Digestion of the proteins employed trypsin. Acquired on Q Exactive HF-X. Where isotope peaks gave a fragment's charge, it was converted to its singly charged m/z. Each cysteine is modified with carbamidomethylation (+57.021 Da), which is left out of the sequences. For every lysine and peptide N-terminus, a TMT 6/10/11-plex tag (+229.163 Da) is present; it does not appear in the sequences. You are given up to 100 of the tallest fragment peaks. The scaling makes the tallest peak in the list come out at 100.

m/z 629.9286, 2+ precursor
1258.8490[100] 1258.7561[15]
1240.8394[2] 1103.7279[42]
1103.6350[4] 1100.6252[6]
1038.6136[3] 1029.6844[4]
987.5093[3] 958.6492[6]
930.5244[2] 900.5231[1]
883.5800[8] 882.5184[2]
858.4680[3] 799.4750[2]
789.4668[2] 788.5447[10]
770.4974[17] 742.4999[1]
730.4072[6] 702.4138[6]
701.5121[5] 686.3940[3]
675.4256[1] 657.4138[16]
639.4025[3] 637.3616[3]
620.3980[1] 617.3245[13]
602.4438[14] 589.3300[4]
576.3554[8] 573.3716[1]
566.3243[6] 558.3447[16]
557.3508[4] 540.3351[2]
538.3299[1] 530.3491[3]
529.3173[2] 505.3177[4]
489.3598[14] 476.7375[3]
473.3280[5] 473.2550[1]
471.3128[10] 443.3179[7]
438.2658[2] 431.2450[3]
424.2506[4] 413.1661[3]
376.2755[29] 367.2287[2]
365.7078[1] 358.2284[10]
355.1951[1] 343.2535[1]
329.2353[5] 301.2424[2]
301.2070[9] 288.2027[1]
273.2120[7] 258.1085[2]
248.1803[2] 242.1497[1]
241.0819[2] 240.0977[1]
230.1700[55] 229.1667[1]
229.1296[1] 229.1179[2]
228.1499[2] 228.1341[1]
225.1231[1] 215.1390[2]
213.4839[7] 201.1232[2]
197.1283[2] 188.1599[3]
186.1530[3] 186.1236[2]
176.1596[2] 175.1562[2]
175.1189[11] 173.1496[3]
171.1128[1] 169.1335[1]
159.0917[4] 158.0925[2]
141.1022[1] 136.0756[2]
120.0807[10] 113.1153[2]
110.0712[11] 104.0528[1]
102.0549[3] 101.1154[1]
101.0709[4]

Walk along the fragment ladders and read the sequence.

The precursor ion at m/z 629.9286 carries charge 2+, so its neutral mass is 1257.843 Da.

y fragments, read from the C-terminus, starting with one water and one proton (19.018):
y1 376.2755: +357.2577 = K(+229.16)
y2 489.3598: +113.0843 = L/I
y3 602.4438: +113.0840 = L/I
y4 701.5121: +99.0683 = V
y5 788.5447: +87.0326 = S
y7 958.6492: +170.1045 = a gap that may be A + V, or G + L/I (this step gives no order)
Step from the last y ion to MH+: 300.20 = A with the terminal +229.16

b series, N-terminal end first, starting from the mass of a proton (1.007):
b1 301.2070: +300.1997 = A with the terminal +229.16
b2 358.2284: +57.0214 = G
b3 471.3128: +113.0844 = L/I
b4 558.3447: +87.0319 = S
b5 657.4138: +99.0691 = V
b6 770.4974: +113.0836 = L/I
b7 883.5800: +113.0826 = L/I
From the last b ion up to MH+ less water: 357.26 = K(+229.16)

AGLSVLLK, calculated mass 1257.843 Da, is the peptide that was matched. The steps do not tell L from I, so the letters chosen there are not shown by the ladders.

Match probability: 0.99
Matched peaks: 230.1700 -> whole tag, 273.2120 -> a1, 301.2070 -> b1, 358.2284 -> b2, 376.2755 -> y1, 443.3179 -> a3, 471.3128 -> b3, 489.3598 -> y2, 530.3491 -> a4, 540.3351 -> b4-H2O, 558.3447 -> b4, 602.4438 -> y3, 639.4025 -> b5-H2O, 657.4138 -> b5, 701.5121 -> y4, 742.4999 -> a6, 770.4974 -> b6, 788.5447 -> y5, 883.5800 -> b7, 958.6492 -> y7, 1258.8490 -> p